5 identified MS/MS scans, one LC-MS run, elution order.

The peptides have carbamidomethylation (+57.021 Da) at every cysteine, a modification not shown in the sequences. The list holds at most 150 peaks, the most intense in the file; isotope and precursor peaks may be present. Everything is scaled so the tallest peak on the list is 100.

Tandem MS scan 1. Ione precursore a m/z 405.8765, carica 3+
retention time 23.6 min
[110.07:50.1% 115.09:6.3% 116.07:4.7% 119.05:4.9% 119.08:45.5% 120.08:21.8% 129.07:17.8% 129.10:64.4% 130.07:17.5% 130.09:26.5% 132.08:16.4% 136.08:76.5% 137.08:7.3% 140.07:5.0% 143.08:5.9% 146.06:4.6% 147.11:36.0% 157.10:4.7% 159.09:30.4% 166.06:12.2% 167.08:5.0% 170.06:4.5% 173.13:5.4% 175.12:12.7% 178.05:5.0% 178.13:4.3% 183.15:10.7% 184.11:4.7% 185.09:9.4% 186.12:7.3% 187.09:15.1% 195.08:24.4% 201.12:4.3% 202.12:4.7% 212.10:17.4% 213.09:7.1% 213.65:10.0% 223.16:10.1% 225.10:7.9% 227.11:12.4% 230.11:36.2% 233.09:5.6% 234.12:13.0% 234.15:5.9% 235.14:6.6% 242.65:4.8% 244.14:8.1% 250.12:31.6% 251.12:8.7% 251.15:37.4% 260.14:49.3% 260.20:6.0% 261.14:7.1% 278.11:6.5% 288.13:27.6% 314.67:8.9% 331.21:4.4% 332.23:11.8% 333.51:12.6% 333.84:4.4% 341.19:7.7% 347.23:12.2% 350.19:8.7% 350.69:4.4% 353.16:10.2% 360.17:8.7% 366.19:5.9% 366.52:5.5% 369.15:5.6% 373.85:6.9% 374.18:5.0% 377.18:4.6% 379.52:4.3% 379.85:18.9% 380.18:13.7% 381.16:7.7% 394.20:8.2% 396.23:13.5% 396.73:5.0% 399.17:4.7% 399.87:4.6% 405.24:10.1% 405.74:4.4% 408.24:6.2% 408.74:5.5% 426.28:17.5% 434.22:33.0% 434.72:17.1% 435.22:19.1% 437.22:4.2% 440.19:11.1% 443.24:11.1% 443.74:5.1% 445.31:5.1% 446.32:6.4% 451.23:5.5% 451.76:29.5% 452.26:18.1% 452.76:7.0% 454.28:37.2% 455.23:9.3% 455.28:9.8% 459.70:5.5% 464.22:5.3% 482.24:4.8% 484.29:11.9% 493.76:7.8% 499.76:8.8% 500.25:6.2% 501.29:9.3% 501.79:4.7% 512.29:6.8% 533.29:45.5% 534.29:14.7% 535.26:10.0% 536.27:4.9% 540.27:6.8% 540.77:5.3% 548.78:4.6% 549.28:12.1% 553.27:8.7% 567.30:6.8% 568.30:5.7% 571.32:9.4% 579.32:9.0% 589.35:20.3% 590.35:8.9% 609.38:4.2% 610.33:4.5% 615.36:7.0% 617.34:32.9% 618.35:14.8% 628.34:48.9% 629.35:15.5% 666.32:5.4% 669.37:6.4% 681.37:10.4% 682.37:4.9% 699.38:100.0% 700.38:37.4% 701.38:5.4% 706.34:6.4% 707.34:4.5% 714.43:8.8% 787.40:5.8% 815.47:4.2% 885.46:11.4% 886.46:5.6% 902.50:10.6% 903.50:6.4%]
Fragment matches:
* 110.07 = imm(H)
* 129.10 = y1-H2O
* 130.09 = y1-NH3
* 147.11 = y1
* 159.09 = imm(W)
* 202.12 = a2
* 212.10 = b2-H2O
* 213.09 = b2-NH3
* 230.11 = b2
* 242.65 = y4++
* 260.20 = y2
* 314.67 = y6++
* 341.19 = y7-H2O++
* 347.23 = y3
* 350.19 = y7++
* 350.69 = y7++ isotope
* 353.16 = int(AGSH)
* 369.15 = int(GSHS)
* 399.87 = precursor-H2O+++
* 443.24 = y8++
* 443.74 = y8++ isotope
* 484.29 = y4
* 493.76 = y9++
* 535.26 = b10++
* 548.78 = y10-H2O++
* 549.28 = y10-NH3++
* 571.32 = y5
* 610.33 = y6-H2O
* 628.34 = y6
* 629.35 = y6 isotope
* 681.37 = y7-H2O
* 682.37 = y7-H2O isotope
* 699.38 = y7
* 700.38 = y7 isotope
* 701.38 = y7 2nd isotope
* 885.46 = y8
* 886.46 = y8 isotope
Proposed sequence: TQTWAGSHSLK 99%
Matched intensity: 33% | Source protein: HLA class I histocompatibility antigen, alpha chain E (HLA-E, P13747)

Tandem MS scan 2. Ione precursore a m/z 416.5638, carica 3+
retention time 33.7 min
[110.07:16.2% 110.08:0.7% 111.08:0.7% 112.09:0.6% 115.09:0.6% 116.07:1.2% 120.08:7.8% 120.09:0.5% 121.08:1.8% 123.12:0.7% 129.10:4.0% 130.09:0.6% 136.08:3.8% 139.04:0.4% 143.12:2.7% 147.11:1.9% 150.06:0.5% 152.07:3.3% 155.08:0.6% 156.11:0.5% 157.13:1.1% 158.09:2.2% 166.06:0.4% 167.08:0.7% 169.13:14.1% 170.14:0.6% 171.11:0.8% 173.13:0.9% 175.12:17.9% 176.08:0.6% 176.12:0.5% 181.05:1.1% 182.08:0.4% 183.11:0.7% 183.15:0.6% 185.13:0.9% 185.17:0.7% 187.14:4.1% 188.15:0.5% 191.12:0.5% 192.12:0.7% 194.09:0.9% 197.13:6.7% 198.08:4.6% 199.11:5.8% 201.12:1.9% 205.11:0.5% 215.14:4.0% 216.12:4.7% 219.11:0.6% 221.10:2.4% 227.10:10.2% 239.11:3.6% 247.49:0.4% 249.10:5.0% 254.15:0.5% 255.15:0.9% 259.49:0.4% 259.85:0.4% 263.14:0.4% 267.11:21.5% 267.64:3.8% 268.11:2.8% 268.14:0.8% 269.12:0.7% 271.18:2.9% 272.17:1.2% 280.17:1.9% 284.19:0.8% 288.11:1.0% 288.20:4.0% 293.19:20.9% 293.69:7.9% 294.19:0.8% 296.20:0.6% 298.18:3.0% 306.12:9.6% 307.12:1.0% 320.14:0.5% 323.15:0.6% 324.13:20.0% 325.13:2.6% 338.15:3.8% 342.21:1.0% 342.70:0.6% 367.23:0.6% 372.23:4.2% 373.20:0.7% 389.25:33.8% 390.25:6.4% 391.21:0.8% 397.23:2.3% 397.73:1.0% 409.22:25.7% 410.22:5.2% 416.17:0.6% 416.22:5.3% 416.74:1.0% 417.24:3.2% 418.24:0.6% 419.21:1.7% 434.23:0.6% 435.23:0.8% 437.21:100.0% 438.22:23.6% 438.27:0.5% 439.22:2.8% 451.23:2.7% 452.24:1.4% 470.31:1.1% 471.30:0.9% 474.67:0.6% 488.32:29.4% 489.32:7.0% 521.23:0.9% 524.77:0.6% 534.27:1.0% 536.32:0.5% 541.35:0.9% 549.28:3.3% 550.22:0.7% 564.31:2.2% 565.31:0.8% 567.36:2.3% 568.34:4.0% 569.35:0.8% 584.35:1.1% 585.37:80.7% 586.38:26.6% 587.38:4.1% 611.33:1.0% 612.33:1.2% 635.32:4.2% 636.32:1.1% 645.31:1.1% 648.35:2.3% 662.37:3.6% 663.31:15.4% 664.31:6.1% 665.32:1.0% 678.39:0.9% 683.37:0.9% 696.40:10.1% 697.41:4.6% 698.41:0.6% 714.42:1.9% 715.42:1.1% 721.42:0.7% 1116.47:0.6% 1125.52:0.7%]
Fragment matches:
* 110.07 = imm(H)
* 111.08 = imm(H) isotope
* 112.09 = imm(R-NH3)
* 143.12 = int(GL-CO)
* 158.09 = y1-NH3
* 169.13 = int(PV-CO)
* 170.14 = int(PV-CO) isotope
* 171.11 = int(GL)
* 173.13 = int(VT-CO)
* 175.12 = y1
* 176.12 = y1 isotope
* 183.11 = int(VT-H2O)
* 187.14 = int(TL-CO)
* 188.15 = int(TL-CO) isotope
* 197.13 = int(PV)
* 199.11 = int(PE-CO)
* 201.12 = int(VT)
* 215.14 = int(TL)
* 219.11 = b4++
* 227.10 = int(PE)
* 239.11 = a2
* 249.10 = b2-H2O
* 267.11 = b2
* 267.64 = b5++
* 268.11 = b2 isotope
* 268.14 = b5++ isotope
* 269.12 = b2 2nd isotope
* 271.18 = y2-NH3
* 280.17 = int(PVT-H2O)
* 284.19 = y5-H2O++
* 288.20 = y2
* 293.19 = y5++
* 293.69 = y5++ isotope
* 294.19 = y5++ 2nd isotope
* 298.18 = int(PVT)
* 306.12 = b3-H2O
* 307.12 = b3-H2O isotope
* 323.15 = b6-H2O++
* 324.13 = b3
* 325.13 = b3 isotope
* 389.25 = y3
* 390.25 = y3 isotope
* 397.23 = y7-H2O++
* 397.73 = y7-H2O++ isotope
* 409.22 = a4
* 410.22 = a4 isotope
* 419.21 = b4-H2O
* 437.21 = b4
* 438.22 = b4 isotope
* 439.22 = b4 2nd isotope
* 470.31 = y4-H2O
* 488.32 = y4
* 489.32 = y4 isotope
* 534.27 = b5
* 567.36 = y5-H2O
* 568.34 = y5-NH3
* 569.35 = y5-NH3 isotope
* 585.37 = y5
* 586.38 = y5 isotope
* 587.38 = y5 2nd isotope
* 635.32 = a6
* 636.32 = a6 isotope
* 645.31 = b6-H2O
* 663.31 = b6
* 664.31 = b6 isotope
* 665.32 = b6 2nd isotope
* 696.40 = y6-H2O
* 697.41 = y6-H2O isotope
* 698.41 = y6-H2O 2nd isotope
* 714.42 = y6
* 715.42 = y6 isotope
Proposed sequence: HEGLPEPVTLR 99%
Matched intensity: 85% | Source protein: HLA class I histocompatibility antigen, alpha chain E (HLA-E, P13747)

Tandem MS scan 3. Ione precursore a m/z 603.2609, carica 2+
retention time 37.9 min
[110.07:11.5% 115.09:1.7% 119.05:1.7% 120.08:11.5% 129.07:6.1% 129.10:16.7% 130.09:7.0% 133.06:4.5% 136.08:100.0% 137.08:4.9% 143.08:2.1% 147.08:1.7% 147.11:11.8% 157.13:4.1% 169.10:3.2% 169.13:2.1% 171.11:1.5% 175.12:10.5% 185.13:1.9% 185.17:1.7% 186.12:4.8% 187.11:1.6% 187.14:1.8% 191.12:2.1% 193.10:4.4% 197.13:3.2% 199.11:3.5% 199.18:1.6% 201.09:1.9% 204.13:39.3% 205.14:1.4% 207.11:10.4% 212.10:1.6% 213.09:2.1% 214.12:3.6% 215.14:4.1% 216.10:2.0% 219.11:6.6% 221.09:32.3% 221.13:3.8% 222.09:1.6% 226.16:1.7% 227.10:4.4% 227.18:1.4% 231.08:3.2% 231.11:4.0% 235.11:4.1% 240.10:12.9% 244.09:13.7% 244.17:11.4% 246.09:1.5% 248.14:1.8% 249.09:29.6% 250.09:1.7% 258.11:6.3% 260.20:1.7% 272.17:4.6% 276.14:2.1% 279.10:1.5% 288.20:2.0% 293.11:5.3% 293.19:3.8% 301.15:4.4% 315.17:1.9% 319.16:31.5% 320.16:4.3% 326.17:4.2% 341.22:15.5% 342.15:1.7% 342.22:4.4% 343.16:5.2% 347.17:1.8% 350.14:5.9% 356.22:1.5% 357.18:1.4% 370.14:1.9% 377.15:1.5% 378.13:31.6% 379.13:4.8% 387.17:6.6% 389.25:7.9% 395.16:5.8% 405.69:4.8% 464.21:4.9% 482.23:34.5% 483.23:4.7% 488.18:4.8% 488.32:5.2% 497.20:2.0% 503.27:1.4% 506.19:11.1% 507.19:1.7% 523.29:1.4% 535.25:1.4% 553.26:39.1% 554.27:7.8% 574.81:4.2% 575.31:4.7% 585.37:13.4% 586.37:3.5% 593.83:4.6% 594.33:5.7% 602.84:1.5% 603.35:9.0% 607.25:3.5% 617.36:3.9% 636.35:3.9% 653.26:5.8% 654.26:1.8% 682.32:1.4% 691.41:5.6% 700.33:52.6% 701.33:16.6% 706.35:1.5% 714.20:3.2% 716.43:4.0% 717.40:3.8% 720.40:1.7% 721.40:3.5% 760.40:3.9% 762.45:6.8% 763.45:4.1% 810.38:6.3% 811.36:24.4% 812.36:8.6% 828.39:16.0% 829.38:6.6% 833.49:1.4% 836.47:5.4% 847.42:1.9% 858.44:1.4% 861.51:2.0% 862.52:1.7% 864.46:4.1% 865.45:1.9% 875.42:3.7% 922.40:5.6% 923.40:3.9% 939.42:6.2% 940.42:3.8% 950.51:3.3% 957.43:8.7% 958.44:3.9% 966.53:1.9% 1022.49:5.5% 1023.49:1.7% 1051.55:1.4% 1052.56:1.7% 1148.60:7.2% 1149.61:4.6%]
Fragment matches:
* 120.08 = imm(F)
* 129.10 = y1-H2O
* 130.09 = y1-NH3
* 136.08 = imm(Y)
* 137.08 = imm(Y) isotope
* 147.11 = y1
* 186.12 = y2-H2O
* 187.11 = y2-NH3
* 191.12 = int(FA-CO)
* 204.13 = y2
* 205.14 = y2 isotope
* 207.11 = int(AY-CO)
* 219.11 = int(FA)
* 235.11 = int(AY)
* 248.14 = int(QF-CO)
* 276.14 = int(QF)
* 279.10 = int(YD)
* 301.15 = y3-H2O
* 319.16 = y3
* 320.16 = y3 isotope
* 347.17 = int(QFA)
* 350.14 = int(AYD)
* 405.69 = y7-H2O++
* 464.21 = y4-H2O
* 482.23 = y4
* 483.23 = y4 isotope
* 497.20 = int(FAYD)
* 535.25 = y5-H2O
* 553.26 = y5
* 554.27 = y5 isotope
* 682.32 = y6-H2O
* 700.33 = y6
* 701.33 = y6 isotope
* 810.38 = y7-H2O
* 811.36 = y7-NH3
* 812.36 = y7-NH3 isotope
* 828.39 = y7
Proposed sequence: (carb)-GYNQFAYDGK 90%
Matched intensity: 48%

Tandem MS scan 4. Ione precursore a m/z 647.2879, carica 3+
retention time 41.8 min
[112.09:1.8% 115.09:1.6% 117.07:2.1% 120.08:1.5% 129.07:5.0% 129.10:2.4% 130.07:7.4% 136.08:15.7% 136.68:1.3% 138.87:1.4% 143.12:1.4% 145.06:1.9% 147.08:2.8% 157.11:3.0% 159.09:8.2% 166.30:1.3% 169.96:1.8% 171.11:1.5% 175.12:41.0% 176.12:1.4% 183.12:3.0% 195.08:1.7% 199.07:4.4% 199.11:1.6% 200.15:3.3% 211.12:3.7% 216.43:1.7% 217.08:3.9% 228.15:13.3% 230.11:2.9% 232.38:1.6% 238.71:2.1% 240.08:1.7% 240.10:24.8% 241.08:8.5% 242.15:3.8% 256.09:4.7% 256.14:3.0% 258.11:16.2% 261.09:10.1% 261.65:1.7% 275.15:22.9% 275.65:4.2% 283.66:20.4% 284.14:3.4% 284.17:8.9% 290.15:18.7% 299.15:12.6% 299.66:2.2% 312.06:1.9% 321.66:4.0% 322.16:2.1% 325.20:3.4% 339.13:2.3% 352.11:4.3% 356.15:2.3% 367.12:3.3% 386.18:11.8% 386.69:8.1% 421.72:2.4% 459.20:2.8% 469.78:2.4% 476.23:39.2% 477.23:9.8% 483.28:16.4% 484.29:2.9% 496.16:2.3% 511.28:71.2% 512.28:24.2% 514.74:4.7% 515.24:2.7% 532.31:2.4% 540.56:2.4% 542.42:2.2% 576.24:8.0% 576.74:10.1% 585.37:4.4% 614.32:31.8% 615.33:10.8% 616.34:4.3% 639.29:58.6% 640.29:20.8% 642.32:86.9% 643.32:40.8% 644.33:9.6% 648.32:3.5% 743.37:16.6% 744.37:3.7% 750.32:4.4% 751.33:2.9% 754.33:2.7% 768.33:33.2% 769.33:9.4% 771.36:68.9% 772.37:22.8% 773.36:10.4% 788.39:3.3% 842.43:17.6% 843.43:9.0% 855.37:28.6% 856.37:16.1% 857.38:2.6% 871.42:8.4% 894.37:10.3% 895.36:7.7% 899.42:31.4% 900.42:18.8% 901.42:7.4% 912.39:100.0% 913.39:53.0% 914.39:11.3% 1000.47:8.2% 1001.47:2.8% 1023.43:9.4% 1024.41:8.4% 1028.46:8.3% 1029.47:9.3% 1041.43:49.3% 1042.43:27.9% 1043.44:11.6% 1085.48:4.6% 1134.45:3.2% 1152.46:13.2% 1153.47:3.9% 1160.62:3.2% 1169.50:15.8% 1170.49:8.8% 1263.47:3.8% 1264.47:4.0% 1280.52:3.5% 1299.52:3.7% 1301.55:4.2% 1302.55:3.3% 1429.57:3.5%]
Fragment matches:
* 112.09 = imm(R-NH3)
* 117.07 = int(GS-CO)
* 136.08 = imm(Y)
* 145.06 = int(GS)
* 157.11 = y1-H2O
* 159.09 = imm(W)
* 175.12 = y1
* 176.12 = y1 isotope
* 199.07 = int(SE-H2O)
* 200.15 = a2
* 211.12 = b2-NH3
* 217.08 = int(SE)
* 228.15 = b2
* 230.11 = int(EQ-CO)
* 240.10 = int(EQ-H2O)
* 256.14 = b4++
* 258.11 = int(EQ)
* 261.09 = int(ME)
* 284.14 = int(PW)
* 290.15 = y2
* 321.66 = b5++
* 325.20 = b3
* 386.18 = b6++
* 386.69 = b6++ isotope
* 459.20 = y3-NH3
* 476.23 = y3
* 477.23 = y3 isotope
* 483.28 = a4
* 484.29 = a4 isotope
* 511.28 = b4
* 512.28 = b4 isotope
* 514.74 = b8++
* 515.24 = b8++ isotope
* 576.24 = y9-H2O++
* 576.74 = y9-H2O++ isotope
* 614.32 = a5
* 615.33 = a5 isotope
* 639.29 = y4
* 640.29 = y4 isotope
* 642.32 = b5
* 643.32 = b5 isotope
* 644.33 = b5 2nd isotope
* 743.37 = a6
* 744.37 = a6 isotope
* 750.32 = y5-H2O
* 751.33 = y5-H2O isotope
* 754.33 = b6-NH3
* 768.33 = y5
* 769.33 = y5 isotope
* 771.36 = b6
* 772.37 = b6 isotope
* 855.37 = y6
* 856.37 = y6 isotope
* 857.38 = y6 2nd isotope
* 871.42 = a7
* 894.37 = y7-H2O
* 895.36 = y7-NH3
* 899.42 = b7
* 900.42 = b7 isotope
* 901.42 = b7 2nd isotope
* 912.39 = y7
* 913.39 = y7 isotope
* 914.39 = y7 2nd isotope
* 1000.47 = a8
* 1001.47 = a8 isotope
* 1028.46 = b8
* 1029.47 = b8 isotope
* 1041.43 = y8
* 1042.43 = y8 isotope
* 1043.44 = y8 2nd isotope
* 1085.48 = b9
* 1152.46 = y9-NH3
* 1153.47 = y9-NH3 isotope
* 1169.50 = y9
* 1280.52 = y10-H2O
* 1301.55 = b11
* 1302.55 = b11 isotope
* 1429.57 = y11
Proposed sequence: RAPWMEQEGSEYWDR 99%
Matched intensity: 83% | Source protein: HLA class I histocompatibility antigen, alpha chain E (HLA-E, P13747)

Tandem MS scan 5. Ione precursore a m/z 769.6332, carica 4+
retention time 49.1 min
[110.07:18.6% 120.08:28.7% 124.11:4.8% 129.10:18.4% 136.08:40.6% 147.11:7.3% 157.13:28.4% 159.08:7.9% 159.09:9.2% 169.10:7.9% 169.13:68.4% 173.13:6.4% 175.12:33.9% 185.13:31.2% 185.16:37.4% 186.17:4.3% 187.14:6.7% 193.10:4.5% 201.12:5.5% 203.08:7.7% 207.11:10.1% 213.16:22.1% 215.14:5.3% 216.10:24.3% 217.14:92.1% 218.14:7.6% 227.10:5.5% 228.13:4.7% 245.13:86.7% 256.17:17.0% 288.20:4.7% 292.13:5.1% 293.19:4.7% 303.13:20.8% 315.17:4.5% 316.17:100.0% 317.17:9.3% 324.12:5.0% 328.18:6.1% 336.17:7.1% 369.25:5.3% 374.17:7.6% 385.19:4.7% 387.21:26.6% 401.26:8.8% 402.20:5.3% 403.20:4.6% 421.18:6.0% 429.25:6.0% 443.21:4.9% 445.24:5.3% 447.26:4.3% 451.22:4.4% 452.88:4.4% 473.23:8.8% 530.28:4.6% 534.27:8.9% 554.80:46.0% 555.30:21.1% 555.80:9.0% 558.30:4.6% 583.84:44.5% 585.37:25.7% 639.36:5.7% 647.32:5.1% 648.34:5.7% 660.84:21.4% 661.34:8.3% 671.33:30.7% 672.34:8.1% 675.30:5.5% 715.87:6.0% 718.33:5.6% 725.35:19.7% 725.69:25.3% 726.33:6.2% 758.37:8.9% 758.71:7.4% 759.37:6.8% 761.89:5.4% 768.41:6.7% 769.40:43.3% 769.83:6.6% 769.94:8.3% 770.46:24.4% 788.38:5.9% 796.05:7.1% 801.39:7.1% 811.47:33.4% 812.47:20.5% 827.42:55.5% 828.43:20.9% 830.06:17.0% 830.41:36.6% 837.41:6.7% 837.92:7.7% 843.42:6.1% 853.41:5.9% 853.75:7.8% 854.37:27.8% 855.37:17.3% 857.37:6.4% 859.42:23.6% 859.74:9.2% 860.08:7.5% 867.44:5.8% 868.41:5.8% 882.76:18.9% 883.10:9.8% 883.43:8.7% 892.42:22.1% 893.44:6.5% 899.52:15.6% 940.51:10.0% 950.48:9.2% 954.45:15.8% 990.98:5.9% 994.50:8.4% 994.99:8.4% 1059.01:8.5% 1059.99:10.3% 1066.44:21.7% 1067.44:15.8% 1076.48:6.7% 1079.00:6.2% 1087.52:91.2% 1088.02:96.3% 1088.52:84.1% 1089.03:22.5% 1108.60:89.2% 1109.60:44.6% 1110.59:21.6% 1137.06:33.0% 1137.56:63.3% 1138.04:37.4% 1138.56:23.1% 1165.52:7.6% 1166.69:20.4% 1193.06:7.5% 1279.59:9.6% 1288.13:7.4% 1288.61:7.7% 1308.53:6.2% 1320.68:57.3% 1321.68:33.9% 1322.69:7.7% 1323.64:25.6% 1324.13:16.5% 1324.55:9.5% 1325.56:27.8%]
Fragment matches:
* 110.07 = imm(H)
* 157.13 = int(AL-CO)
* 159.08 = int(AS)
* 169.10 = int(PA)
* 173.13 = int(SL-CO)
* 175.12 = y1
* 185.13 = int(AL)
* 201.12 = int(SL)
* 203.08 = int(MA)
* 216.10 = int(SQ)
* 217.14 = a2
* 218.14 = a2 isotope
* 228.13 = int(QV)
* 245.13 = b2
* 256.17 = int(ALA)
* 303.13 = int(SSQ)
* 315.17 = int(SQV)
* 316.17 = b3
* 317.17 = b3 isotope
* 336.17 = y5++
* 374.17 = int(ASSQ)
* 387.21 = int(MALA)
* 401.26 = a4
* 402.20 = int(SSQV)
* 421.18 = y3
* 429.25 = b4
* 534.27 = y4
* 554.80 = y10++
* 555.30 = y10++ isotope
* 555.80 = y10++ 2nd isotope
* 660.84 = y12++
* 661.34 = y12++ isotope
* 671.33 = y5
* 672.34 = y5 isotope
* 715.87 = y13-H2O++
* 725.35 = y20+++
* 725.69 = y20+++ isotope
* 758.37 = y21+++
* 827.42 = y7
* 828.43 = y7 isotope
* 830.06 = y23+++
* 882.76 = y25+++
* 883.10 = y25+++ isotope
* 883.43 = y25+++ 2nd isotope
* 940.51 = y8
* 994.50 = y18++
* 1059.01 = y19++
* 1079.00 = y20-NH3++
* 1087.52 = y20++
* 1088.02 = y20++ isotope
* 1088.52 = y20++ 2nd isotope
* 1089.03 = y20++ 3rd isotope
* 1108.60 = y10
* 1109.60 = y10 isotope
* 1137.06 = y21++
* 1137.56 = y21++ isotope
* 1279.59 = y24-NH3++
* 1320.68 = y12
* 1321.68 = y12 isotope
* 1322.69 = y12 2nd isotope
* 1323.64 = y25++
* 1324.13 = y25++ isotope
Proposed sequence: IMALASSQVGEDSLSHQPDPAIGVHLMDR selected as M+1 90%
Matched intensity: 59% | Source protein: GPI-anchor transamidase (PIGK, Q92643)

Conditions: The sample under study is from Homo sapiens. Fragmentation | HCD.